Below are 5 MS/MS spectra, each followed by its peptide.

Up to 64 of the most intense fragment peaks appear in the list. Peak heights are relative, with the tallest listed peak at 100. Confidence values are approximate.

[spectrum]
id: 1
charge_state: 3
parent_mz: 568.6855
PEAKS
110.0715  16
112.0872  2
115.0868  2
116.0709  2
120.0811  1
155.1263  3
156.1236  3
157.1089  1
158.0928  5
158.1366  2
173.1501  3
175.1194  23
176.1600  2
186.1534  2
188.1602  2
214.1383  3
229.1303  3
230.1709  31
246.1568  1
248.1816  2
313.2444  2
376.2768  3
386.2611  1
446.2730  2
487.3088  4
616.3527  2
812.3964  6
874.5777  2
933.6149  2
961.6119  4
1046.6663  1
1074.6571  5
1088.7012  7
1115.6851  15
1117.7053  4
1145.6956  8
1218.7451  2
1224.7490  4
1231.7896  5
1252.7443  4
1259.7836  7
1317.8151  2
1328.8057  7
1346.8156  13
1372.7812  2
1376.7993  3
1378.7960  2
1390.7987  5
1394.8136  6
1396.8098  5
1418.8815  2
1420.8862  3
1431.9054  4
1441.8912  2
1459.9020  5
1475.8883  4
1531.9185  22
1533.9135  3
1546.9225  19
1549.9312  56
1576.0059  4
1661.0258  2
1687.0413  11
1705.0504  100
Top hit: EK[TMT6plex]ETK[TMT6plex]ALSLAR - highly likely, 90%
Chemical formula: C69[13C]8H136N18[15N]2O22
Precursor error: -0.0 ppm
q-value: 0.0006
Neutral mass: 1703.035 Da
Labelled peaks: 175.1194 y1+ +R | 246.1568 y2+ +A | 446.2730 y4+ +SL | 1088.7012 y8+ | 487.3088 b2+ +EK[TMT6plex] | 616.3527 b3+ +E | 1074.6571 b5+ +TK[TMT6plex] | 1145.6956 b6+ +A | 157.1089 y1-H2O+ | 158.0928 y1-NH3+ | 229.1303 y2-NH3+ | 1046.6663 a5+ | 1117.7053 a6+ | 112.0872 immonium R-NH3 | 230.1709 tag ion

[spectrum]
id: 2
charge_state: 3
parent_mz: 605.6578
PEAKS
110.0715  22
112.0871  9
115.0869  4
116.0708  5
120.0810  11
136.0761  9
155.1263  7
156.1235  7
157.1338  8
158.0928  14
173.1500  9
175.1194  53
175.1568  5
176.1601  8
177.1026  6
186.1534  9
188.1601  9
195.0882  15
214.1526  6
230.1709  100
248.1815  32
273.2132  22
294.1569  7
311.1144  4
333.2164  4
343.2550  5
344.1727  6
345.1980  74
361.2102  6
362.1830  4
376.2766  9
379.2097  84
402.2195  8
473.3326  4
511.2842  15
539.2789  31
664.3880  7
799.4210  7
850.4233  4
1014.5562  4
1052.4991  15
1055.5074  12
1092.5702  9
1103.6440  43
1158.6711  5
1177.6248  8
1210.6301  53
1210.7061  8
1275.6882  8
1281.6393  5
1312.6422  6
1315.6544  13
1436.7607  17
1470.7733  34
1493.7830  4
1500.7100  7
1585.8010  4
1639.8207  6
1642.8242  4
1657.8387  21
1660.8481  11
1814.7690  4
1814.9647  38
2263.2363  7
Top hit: [TMT6plex]-N[Deamidated]GHVYK[TMT6plex]YDGFR - almost certain, 99%
Chemical formula: C78[13C]8H125N19[15N]2O22
Precursor error: -0.1 ppm
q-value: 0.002
Protein: FACT complex subunit SSRP1 (SSRP1, Q08945)
Protein's organism: Homo sapiens
Neutral mass: 1813.952 Da
Labelled peaks: 175.1194 y1+ +R | 379.2097 y3+ +GF | 1014.5562 y6+ +K[TMT6plex]YD | 1177.6248 y7+ +Y | 1470.7733 y10+ +GHV | 345.1980 b1+ +[TMT6plex]-N[Deamidated] | 402.2195 b2+ +G | 539.2789 b3+ +H | 1158.6711 b6+ +VYK[TMT6plex] | 1436.7607 b8+ +YD | 1493.7830 b9+ +G | 158.0928 y1-NH3+ | 362.1830 y3-NH3+ | 511.2842 a3+ | 1814.9647 p+ | 195.0882 internal GH | 294.1569 internal GHV | 799.4210 internal YK[TMT6plex]YD | 110.0715 immonium H | 112.0871 immonium R-NH3 | 120.0810 immonium F | 136.0761 immonium Y | 230.1709 tag ion

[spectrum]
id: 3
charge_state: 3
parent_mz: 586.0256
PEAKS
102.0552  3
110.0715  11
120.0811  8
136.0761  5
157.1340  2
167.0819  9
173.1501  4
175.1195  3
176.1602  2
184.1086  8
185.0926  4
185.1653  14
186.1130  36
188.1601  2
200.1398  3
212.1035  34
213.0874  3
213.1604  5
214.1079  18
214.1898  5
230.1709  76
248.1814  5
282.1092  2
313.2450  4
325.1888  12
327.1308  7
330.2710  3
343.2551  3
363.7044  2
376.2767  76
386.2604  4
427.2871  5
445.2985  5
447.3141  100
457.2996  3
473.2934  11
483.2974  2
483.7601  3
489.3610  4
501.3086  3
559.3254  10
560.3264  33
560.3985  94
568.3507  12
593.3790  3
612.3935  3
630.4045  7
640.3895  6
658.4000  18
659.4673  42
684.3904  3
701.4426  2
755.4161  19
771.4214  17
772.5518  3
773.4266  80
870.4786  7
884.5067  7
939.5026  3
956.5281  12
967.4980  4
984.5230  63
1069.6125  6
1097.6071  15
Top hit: [TMT6plex]-LSK[Succinyl]DPNIVIAK[TMT6plex] - highly likely, 90%
Chemical formula: C74[13C]8H140N16[15N]2O23
Precursor error: +0.1 ppm
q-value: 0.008
Protein: Protein disulfide-isomerase A3 (PDIA3, P30101)
Protein's organism: Homo sapiens
Neutral mass: 1755.055 Da
Labelled peaks: 376.2767 y1+ +K[TMT6plex] | 447.3141 y2+ +A | 560.3985 y3+ +I | 659.4673 y4+ +V | 772.5518 y5+ +I | 343.2551 b1+ +[TMT6plex]-L | 658.4000 b3+ +SK[Succinyl] | 773.4266 b4+ +D | 870.4786 b5+ +P | 984.5230 b6+ +N | 1097.6071 b7+ +I | 640.3895 b3-H2O+ | 755.4161 b4-H2O+ | 967.4980 b6-NH3+ | 483.7601 b6-H2O++ | 630.4045 a3+ | 956.5281 a6+ | 1069.6125 a7+ | 184.1086 internal PN-CO | 185.0926 internal DP-CO | 185.1653 internal IV-CO | 212.1035 internal PN | 213.0874 internal DP | 213.1604 internal IV | 325.1888 internal PNI | 327.1308 internal DPN | 230.1709 tag ion

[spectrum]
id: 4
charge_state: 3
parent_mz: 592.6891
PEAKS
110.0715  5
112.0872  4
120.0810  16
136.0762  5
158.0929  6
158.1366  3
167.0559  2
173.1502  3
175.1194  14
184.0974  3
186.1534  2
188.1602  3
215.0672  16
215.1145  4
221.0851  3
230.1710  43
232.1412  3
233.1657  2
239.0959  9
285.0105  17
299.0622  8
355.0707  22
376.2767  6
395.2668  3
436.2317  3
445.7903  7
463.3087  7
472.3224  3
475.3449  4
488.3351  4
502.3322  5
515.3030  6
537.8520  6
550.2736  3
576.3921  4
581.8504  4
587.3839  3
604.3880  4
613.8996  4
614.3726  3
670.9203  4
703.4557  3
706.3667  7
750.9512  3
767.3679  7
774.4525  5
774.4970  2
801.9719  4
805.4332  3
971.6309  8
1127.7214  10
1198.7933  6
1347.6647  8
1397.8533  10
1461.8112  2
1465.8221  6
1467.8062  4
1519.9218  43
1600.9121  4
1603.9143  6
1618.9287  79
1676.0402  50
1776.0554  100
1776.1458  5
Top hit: [TMT6plex]-GK[Succinyl]VK[TMT6plex]VGVNGFGR - highly likely, 85%; alternatively something unlisted - less likely, 15%
Chemical formula: C74[13C]8H136N20[15N]2O21
Precursor error: -0.3 ppm
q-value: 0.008
Protein: Glyceraldehyde-3-phosphate dehydrogenase (GAPDH, P04406)
Protein's organism: Homo sapiens
Neutral mass: 1775.045 Da
Labelled peaks: 175.1194 y1+ +R | 232.1412 y2+ +G | 436.2317 y4+ +GF | 550.2736 y5+ +N | 706.3667 y7+ +GV | 805.4332 y8+ +V | 581.8504 y9++ +K[TMT6plex] | 515.3030 b2+ +[TMT6plex]-GK[Succinyl] | 614.3726 b3+ +V | 971.6309 b4+ +K[TMT6plex] | 1127.7214 b6+ +VG | 613.8996 b7++ +V | 670.9203 b8++ +N | 1397.8533 b9+ +G | 158.0929 y1-NH3+ | 215.1145 y2-NH3+ | 1776.0554 p+ | 112.0872 immonium R-NH3 | 120.0810 immonium F | 230.1710 tag ion

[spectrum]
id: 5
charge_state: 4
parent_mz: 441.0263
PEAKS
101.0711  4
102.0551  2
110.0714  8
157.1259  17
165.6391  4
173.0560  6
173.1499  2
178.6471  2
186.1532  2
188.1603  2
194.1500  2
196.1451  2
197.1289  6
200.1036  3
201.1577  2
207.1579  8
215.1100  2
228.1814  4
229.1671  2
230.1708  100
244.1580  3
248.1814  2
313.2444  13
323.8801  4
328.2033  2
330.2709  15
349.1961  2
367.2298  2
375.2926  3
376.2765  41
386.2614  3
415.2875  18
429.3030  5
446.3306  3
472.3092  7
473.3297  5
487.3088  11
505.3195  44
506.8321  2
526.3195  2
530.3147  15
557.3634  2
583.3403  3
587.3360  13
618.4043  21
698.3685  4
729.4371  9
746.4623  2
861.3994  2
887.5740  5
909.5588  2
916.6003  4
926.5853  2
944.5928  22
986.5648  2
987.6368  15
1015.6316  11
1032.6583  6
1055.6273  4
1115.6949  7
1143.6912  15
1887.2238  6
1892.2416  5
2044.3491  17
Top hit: GK[TMT6plex]GDK[TMT6plex]AQIEK[TMT6plex] - almost certain, 99%
Chemical formula: C69[13C]12H140N17[15N]3O22
Precursor error: -0.2 ppm
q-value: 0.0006
Protein: 60 kDa heat shock protein, mitochondrial (HSPD1, P10809)
Protein's organism: Homo sapiens
Neutral mass: 1760.076 Da
Labelled peaks: 376.2765 y1+ +K[TMT6plex] | 505.3195 y2+ +E | 618.4043 y3+ +I | 746.4623 y4+ +Q | 415.2875 b2+ +GK[TMT6plex] | 472.3092 b3+ +G | 587.3360 b4+ +D | 944.5928 b5+ +K[TMT6plex] | 1015.6316 b6+ +A | 1143.6912 b7+ +Q | 487.3088 y2-H2O+ | 244.1580 y2-H2O++ | 729.4371 y4-NH3+ | 926.5853 b5-H2O+ | 916.6003 a5+ | 987.6368 a6+ | 1115.6949 a7+ | 530.3147 internal K[TMT6plex]GD | 557.3634 internal K[TMT6plex]AQ | 887.5740 internal K[TMT6plex]GDK[TMT6plex] | 101.0711 immonium Q | 102.0551 immonium E | 230.1708 tag ion

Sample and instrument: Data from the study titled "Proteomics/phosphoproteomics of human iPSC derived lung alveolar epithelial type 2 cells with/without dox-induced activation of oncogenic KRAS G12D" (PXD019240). Taxonomy: Homo sapiens. Human iPSC-derived alveolar epithelial type 2 cells (iAEC2s) engineered with a doxycycline-inducible oncogenic KRAS G12D cassette were used to model the earliest events of lung adenocarcinoma initiation. Dox-exposed and vehicle-exposed cells were compared by TMT-labelled deep proteomics and phosphoproteomics; all eight samples were pooled in one TMT set, so every run holds both conditions. Proteolytic enzyme: trypsin. Mass spectrometer: Q Exactive HF-X. Fragment m/z values are singly charged equivalents where a charge could be assigned, and as recorded otherwise.